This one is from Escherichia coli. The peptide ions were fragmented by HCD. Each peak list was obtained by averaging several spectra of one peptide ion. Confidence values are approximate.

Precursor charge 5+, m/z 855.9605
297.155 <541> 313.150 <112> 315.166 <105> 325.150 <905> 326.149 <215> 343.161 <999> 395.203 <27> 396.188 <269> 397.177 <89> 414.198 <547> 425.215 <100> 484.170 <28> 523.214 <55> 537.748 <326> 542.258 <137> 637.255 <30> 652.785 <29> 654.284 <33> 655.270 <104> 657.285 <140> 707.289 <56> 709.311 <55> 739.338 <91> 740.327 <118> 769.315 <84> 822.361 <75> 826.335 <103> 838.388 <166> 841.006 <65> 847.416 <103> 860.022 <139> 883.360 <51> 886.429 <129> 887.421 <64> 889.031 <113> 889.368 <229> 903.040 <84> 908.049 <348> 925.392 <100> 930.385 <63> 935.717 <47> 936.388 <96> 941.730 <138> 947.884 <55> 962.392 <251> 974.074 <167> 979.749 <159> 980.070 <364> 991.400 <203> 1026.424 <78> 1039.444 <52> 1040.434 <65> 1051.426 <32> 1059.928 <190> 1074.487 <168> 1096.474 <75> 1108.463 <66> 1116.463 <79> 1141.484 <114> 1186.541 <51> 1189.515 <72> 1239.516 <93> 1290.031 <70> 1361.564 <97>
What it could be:
#1 ENVAPN[+0.9840]NVDNN[+0.9840]GVNTGSGGTMLHSDGSSMNNDGMTKDEEHK | very low
#2 ENVAPNNVDNN[+0.9840]GVN[+0.9840]TGSGGTMLHSDGSSMNNDGMTKDEEHK | very low
#3 ENVAPNN[+0.9840]VDNN[+0.9840]GVNTGSGGTMLHSDGSSMNNDGMTKDEEHK | very low
#4 ENVAPN[+0.9840]NVDNNGVN[+0.9840]TGSGGTMLHSDGSSMNNDGMTKDEEHK | very low
Annotated peaks for the leading candidate: 542.26 -> y_4, 657.29 -> y_5, 886.43 -> y_7, 1074.49 -> y_9, 537.75 -> y_9^2, 1189.52 -> y_10, 397.18 -> y_10^3, 709.31 -> y_12^2, 947.88 -> y_17^2, 991.40 -> y_18^2, 1059.93 -> y_19^2, 1116.46 -> y_20^2, 860.02 -> y_24^3, 889.03 -> y_25^3, 1361.56 -> y_26^2, 908.05 -> y_26^3, 941.73 -> y_27^3, 979.75 -> y_28^3, 343.16 -> b_3, 414.20 -> b_4, 740.33 -> b_7, 395.20 -> y_3-18, 325.15 -> b_3-18, 396.19 -> b_4-18, 822.36 -> b_8-17, 1051.43 -> b_10-17, 315.17 -> a_3, 655.27 -> int. PN[+0.9840]NVDN, 326.15 -> b_3-18 iso1, 887.42 -> y_7 iso1, 889.37 -> y_25^3 iso1, 980.07 -> y_28^3 iso1